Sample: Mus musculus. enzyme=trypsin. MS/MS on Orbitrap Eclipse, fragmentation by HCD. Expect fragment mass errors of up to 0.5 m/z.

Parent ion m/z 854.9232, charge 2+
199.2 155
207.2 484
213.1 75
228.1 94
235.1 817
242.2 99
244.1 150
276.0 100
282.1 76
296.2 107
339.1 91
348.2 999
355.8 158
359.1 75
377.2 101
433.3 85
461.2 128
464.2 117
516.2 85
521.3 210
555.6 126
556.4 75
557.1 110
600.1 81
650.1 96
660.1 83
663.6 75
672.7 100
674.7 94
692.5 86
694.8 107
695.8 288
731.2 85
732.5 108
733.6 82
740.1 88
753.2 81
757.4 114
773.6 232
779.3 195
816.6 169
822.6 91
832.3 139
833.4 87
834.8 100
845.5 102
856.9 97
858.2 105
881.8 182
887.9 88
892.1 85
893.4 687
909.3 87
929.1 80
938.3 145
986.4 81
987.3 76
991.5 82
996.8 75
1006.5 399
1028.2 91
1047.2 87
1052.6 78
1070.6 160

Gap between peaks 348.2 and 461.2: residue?
The separation is 113.0, consistent with leucine or isoleucine (L/I) at residue mass 113.1.

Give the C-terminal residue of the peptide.
Lysine [K].

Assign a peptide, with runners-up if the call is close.
AYLLQNLNEEGSTEK, very strong

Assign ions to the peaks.
207.2 = a2+ | 235.1 = b2+ | 276.0 = y2+ | 348.2 = b3+ | 359.1 = y3-H2O+ | 377.2 = y3+ | 433.3 = a4+ | 461.2 = b4+ | 464.2 = y4+ | 521.3 = y5+ | 779.3 = y7+ | 816.6 = b7+ | 893.4 = y8+ | 1006.5 = y9+

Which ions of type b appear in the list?
b2, b3, b4 and b7.

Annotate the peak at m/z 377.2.
Identity of m/z 377.2: y3+ - the last 3 residues (TEK), charge 1+.

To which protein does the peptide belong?
E3 ubiquitin-protein ligase UBR4 (Ubr4, A2AN08), residues 1174 to 1188.